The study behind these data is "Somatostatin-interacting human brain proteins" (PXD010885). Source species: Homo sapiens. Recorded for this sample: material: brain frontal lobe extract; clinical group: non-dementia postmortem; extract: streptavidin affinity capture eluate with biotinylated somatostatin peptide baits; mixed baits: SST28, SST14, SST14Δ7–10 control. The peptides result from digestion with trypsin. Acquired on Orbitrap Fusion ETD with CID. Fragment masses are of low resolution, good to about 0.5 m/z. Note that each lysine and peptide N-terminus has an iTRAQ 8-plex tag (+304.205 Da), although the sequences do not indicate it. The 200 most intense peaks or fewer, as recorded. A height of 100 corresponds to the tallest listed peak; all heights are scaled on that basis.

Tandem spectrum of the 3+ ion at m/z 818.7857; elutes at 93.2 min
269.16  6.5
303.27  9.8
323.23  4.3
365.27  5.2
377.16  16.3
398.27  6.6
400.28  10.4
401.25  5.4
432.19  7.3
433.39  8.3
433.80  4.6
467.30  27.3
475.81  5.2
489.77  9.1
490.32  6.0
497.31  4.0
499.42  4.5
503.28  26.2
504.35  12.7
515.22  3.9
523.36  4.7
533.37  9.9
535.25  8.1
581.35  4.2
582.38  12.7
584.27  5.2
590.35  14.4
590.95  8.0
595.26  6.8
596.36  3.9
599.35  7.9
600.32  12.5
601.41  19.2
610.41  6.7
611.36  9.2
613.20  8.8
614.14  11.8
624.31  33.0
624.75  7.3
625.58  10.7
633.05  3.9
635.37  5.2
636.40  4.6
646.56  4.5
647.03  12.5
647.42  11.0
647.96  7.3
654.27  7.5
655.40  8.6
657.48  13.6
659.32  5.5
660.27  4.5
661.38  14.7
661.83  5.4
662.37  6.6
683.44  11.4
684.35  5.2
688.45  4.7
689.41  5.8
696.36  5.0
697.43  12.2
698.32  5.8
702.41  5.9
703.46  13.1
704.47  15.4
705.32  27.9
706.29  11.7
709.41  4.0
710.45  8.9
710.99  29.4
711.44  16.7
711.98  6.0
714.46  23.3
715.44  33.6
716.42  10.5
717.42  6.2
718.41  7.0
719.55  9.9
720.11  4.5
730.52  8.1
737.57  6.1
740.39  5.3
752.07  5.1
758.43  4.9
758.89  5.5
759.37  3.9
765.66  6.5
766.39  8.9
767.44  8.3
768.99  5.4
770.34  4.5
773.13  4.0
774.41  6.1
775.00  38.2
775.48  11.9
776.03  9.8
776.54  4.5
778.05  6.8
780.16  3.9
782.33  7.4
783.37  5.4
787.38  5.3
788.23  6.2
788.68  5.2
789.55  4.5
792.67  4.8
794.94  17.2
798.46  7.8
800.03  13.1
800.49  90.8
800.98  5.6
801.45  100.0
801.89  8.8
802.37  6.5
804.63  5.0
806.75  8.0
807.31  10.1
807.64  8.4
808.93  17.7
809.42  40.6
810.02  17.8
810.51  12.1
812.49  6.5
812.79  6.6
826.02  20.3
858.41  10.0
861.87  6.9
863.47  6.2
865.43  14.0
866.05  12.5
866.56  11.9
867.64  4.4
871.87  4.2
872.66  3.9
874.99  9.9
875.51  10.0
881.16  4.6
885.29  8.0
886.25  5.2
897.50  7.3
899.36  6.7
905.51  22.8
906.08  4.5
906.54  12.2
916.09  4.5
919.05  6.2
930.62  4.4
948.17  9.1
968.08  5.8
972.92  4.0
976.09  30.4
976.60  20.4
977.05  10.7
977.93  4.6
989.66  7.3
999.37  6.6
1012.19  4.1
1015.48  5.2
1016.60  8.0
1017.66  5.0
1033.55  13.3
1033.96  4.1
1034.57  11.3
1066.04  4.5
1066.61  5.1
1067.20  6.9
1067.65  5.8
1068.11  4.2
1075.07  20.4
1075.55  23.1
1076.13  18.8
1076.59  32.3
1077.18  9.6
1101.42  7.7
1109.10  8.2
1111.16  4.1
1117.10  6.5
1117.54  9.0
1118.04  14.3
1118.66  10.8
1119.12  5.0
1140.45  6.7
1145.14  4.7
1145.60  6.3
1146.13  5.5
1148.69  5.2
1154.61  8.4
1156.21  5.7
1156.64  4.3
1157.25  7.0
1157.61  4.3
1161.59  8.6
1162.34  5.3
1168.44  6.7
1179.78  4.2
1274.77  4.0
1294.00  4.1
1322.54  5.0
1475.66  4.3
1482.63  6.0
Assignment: KQISNLQQSISDAEQR picked at isotope +1, 0.65 or KQISN[+0.9840]LQQSISDAEQR, 0.15 or KQISNLQ[+0.9840]QSISDAEQR, 0.05
Source protein: Keratin, type II cytoskeletal 1 (KRT1, P04264)
Annotation, assuming the first:
- 303.27: y2
- 432.19: y3
- 433.39: b2²⁺
- 503.28: y4
- 533.37: b4²⁺
- 590.35: b5²⁺
- 600.32: y5-H2O
- 647.03: b6²⁺
- 705.32: y6
- 706.29: y6+i
- 710.99: b7²⁺
- 737.57: b1
- 775.00: b8²⁺
- 794.94: y14²⁺
- 800.49: y7-H2O
- 801.45: y7-NH3
- 809.42: b9-H2O²⁺
- 874.99: b10²⁺
- 905.51: y8
- 976.09: b12²⁺
- 1033.55: y9
- 1076.59: b14²⁺
- 1161.59: y10
- 1179.78: b5
- 1475.66: y13